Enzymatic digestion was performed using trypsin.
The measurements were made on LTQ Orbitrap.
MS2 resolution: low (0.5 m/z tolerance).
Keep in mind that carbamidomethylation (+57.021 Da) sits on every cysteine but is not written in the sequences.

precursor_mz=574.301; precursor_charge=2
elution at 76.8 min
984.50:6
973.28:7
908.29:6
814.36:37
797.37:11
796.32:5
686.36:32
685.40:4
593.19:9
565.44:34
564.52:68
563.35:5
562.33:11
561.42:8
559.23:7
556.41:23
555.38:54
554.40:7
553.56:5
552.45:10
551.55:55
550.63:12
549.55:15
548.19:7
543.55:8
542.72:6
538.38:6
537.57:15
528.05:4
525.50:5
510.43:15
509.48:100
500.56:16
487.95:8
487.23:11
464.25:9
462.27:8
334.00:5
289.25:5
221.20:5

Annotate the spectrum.
| m/z | ion |
|---|---|
| 221.20 | b2 |
| 334.00 | b3 |
| 462.27 | b4 |
| 464.25 | y8++ |
| 555.38 | y5 |
| 556.41 | y5 iso1 |
| 593.19 | b5 |
| 686.36 | y6 |
| 796.32 | y7-H2O |
| 797.37 | y7-NH3 |
| 814.36 | y7 |
| 908.29 | b8 |
| 984.50 | y9 |

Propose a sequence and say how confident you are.
YGIQMPAFSK(+6)
Certainty: high

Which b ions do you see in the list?
b2, b3, b4, b5 and b8.